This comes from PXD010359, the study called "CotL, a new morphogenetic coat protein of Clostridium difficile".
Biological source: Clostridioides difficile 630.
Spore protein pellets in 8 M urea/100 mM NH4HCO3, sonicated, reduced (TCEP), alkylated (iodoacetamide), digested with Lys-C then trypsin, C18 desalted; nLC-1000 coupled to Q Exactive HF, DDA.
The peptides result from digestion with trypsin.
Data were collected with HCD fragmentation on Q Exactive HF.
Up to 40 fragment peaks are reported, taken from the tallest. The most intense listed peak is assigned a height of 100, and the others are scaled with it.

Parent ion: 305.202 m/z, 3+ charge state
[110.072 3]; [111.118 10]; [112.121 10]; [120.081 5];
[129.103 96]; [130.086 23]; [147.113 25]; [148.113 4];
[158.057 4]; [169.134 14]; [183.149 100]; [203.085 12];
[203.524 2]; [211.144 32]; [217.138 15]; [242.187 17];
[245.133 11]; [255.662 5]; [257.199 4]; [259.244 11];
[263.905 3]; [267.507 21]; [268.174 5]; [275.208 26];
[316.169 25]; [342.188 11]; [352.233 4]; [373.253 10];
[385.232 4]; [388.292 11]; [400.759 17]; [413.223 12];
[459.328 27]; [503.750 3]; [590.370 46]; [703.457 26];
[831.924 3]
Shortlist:
- LPLMALKK, high, 99%
Formula: C43H80N10O9S
Calculated monoisotopic mass: 912.5830 Da
Intensity explained: 85%
Protein match: Oxidoreductase (CD630_31910, Q181V5)
Species: Clostridioides difficile
Peak identities: 129.103: y1-H2O+, 130.086: y1-NH3+, 147.113: y1+, 183.149: a2+, 203.085: int. MA, 211.144: b2+, 217.138: int. LM-CO, 242.187: int. LK, 245.133: int. LM, 257.199: y2-H2O+, 267.507: y7+++, 275.208: y2+, 316.169: int. LMA, 342.188: int. PLM, 352.233: y6++, 388.292: y3+, 400.759: y7++, 413.223: int. PLMA, 459.328: y4+, 590.370: y5+, 703.457: y6+